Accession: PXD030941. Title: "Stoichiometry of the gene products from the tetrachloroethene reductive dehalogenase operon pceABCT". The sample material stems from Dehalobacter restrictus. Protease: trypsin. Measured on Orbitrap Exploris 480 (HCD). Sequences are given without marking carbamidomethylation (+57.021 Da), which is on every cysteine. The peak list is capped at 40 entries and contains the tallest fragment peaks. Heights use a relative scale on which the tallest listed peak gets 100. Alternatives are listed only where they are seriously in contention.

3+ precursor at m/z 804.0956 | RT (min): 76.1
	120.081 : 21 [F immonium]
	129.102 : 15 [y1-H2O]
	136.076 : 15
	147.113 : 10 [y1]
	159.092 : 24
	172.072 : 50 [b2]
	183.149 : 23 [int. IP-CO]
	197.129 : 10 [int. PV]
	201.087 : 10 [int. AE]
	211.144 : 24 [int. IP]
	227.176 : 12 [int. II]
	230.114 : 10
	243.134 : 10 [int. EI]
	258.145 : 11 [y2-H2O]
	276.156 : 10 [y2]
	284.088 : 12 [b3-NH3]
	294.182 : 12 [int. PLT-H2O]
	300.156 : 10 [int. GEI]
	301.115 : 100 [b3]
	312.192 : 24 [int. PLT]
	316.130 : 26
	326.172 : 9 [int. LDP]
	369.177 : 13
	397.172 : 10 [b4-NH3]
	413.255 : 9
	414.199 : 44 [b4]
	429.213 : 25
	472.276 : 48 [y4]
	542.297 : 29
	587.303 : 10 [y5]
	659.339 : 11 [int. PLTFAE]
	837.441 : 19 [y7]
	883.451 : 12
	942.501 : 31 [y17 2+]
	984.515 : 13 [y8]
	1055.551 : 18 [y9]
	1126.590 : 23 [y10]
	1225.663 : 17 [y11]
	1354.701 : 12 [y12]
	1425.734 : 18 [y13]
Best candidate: NGEIIPLTFAEVAAFHLDPVEK
Est. probability: 0.99
Next best: none found
Modified residues: none | Chemical formula: C112H172N26O33 | Calculated monoisotopic mass: 2409.2580 Da | Precursor error: +2.9 ppm | Matched intensity: 80% | Protein: AmmeMemoRadiSam system radical SAM enzyme (amrS, A0A857DK81) | Position in protein: 31-52 | Residues whose order the peaks leave open: N1-G2, P6-F9, H16-L17, P19-V20